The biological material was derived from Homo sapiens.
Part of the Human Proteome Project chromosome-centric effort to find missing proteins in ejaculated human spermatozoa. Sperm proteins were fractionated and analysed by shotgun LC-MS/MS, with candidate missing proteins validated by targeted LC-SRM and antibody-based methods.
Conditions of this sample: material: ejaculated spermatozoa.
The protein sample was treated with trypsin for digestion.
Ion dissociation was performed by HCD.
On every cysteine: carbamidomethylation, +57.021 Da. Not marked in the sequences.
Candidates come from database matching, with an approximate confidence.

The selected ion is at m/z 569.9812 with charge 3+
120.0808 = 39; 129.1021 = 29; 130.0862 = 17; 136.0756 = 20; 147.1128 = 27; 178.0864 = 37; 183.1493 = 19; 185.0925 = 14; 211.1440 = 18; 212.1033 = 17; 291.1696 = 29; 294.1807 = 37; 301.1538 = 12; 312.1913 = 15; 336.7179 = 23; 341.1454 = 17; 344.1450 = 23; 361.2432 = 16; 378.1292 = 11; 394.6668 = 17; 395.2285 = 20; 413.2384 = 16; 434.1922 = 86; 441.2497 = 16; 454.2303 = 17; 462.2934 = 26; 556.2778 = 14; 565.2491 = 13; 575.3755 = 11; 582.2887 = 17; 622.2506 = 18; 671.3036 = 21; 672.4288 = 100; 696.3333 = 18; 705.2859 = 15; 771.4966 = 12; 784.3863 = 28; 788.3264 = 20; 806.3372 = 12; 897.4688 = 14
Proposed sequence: [Acetyl]-YLDMGTTLVPLTTLK, probability 99%
Chemical formula: C78H130N16O24S; Calculated monoisotopic mass: 1706.9165 Da; Intensity explained: 60%; Neutral mass: 1706.922 Da; Residues the ladder does not order: Y1-D3, M4-G5, T6-L8, T13-L14
Fragment ions:
y1-H2O	129.10
y1-NH3	130.09
Y immonium	136.08
y1	147.11
a1	178.09
internal PL-CO	183.15
internal PL	211.14
a2	291.17
b2-H2O	301.15
internal PLT	312.19
y6++	336.72
y3	361.24
internal PLTT	413.24
b3	434.19
y4	462.29
y5	575.38
b5	622.25
y6	672.43
b6-H2O	705.29
y7	771.50
b7-H2O	806.34
Likely also present: NPELQNLLLDDFFK (3+, m/z 569.30): b2 212.10, y2 294.18, b3 341.15, y3 441.25, b4 454.23, y4 556.28, b5 582.29, y5 671.30, b6 696.33, y6 784.39, y7 897.47